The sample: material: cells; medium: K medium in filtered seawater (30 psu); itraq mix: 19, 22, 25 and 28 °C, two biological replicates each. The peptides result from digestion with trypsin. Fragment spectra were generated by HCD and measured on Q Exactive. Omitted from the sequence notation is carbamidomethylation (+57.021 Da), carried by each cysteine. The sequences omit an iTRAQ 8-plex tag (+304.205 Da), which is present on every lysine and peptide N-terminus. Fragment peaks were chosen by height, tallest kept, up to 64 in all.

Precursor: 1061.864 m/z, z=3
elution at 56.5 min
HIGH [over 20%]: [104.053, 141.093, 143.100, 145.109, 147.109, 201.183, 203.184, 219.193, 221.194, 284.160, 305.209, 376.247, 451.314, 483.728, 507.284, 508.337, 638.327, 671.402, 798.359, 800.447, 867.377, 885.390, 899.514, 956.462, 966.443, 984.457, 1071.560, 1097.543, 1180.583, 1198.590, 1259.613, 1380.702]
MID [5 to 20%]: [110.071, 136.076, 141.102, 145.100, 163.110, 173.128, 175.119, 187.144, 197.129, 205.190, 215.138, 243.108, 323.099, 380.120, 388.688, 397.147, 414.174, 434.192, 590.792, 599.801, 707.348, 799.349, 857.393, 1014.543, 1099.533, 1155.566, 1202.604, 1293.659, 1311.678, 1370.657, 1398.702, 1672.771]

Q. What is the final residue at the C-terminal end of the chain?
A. Lysine (K)

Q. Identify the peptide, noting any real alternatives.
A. {"AMMCSVLTLSIGNNQGMGDVEYGK": "secure"}

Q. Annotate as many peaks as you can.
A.
b6: 984.457
b1: 376.247
y2: 508.337
b7: 1097.543
y3: 671.402
b5: 885.390
b2: 507.284
y7: 1071.560
b8-H2O: 1180.583
y4: 800.447
y9: 1259.613
b3: 638.327
y1: 451.314
b5-H2O: 867.377
b4: 798.359
b10-H2O: 1380.702
y5: 899.514
b8: 1198.590
b6-H2O: 966.443
whole tag: 305.209
imm(M): 104.053
a6: 956.462
b9-H2O: 1293.659
int. LT: 215.138
b9: 1311.678
imm(Y): 136.076
b10: 1398.702
y8: 1202.604
y6: 1014.543
int. NQ: 243.108
y13: 1672.771
int. LT-CO: 187.144
a5: 857.393
int. LT-H2O: 197.129
int. GNNQ: 414.174
y10-NH3: 1370.657

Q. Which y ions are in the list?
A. y1, y2, y3, y4, y5, y6, y7, y8, y9 and y13.

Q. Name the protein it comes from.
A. ribulose-bisphosphate carboxylase (rbcL, U3NHZ5), residues 143 to 166; number of other genes with the same peptide: 1.

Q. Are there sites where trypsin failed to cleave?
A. None.

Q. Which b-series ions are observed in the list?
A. b1, b2, b3, b4, b5, b6, b7, b8, b9 and b10.